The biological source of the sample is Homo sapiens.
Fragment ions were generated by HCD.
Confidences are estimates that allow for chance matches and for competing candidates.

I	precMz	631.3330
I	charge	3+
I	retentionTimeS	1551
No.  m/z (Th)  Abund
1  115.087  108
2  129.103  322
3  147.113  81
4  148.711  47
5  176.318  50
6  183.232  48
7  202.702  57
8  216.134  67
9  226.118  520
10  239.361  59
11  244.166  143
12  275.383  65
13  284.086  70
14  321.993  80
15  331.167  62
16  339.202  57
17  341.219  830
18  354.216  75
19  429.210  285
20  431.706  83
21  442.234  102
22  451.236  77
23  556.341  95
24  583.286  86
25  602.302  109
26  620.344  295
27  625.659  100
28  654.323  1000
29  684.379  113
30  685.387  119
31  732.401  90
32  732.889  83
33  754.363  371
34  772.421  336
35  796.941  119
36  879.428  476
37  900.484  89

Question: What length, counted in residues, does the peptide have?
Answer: Peptide length = 18 residues.

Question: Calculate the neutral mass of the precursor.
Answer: From (m/z − 1.00728) × 3 we get 1890.977 Da.

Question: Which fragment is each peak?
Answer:
y1	147.113
y2	244.166
y3	341.219
y5	556.341
y6	685.387
y7	772.421
y8	900.484
y14++	732.401
b4	429.210
b6	583.286
b7	654.323
b9	879.428
y1-H2O	129.103
y8-NH3++	442.234
b9-NH3++	431.706
p-NH3+++	625.659
int SK	216.134
int PQ	226.118
int PQL	339.202

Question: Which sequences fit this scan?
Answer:
- KGQDPGAPQLQSESKPPK (0.99)

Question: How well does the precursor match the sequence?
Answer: Calculation gives m/z 631.3339, hence an error of -1.5 ppm.

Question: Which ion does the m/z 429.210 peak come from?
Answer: The annotation at m/z 429.210 is b4, which stands for the first 4 residues (KGQD), charge 1+.